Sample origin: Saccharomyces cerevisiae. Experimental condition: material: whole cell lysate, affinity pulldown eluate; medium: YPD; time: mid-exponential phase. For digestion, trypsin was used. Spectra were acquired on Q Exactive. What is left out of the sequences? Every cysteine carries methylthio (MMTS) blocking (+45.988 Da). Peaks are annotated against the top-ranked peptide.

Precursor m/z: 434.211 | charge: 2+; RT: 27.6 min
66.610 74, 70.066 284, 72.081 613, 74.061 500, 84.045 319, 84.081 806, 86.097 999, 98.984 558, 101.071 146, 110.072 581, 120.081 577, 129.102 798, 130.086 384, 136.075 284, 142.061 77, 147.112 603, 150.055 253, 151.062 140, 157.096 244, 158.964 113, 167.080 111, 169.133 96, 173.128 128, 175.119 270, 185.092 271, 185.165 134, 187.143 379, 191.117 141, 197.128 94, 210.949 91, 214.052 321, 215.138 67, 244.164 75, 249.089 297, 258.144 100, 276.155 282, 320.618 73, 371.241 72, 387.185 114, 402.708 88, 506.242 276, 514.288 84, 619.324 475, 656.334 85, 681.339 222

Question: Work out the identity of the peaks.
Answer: y1 (147.112); y2 (276.155); y4 (506.242); y5 (619.324); b2 (249.089); y1-H2O (129.102); y1-NH3 (130.086); y2-H2O (258.144); y3-H2O (387.185); b2-CH4SO (185.092); a1 (74.061); immonium E-H2O (84.045); immonium K-NH3 (84.081); immonium L/I (86.097)

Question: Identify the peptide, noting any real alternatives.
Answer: {"TM[+15.9949]ITEEK": "99%"}

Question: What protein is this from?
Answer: Protein NBA1 (NBA1, Q08229), residues 44 to 50.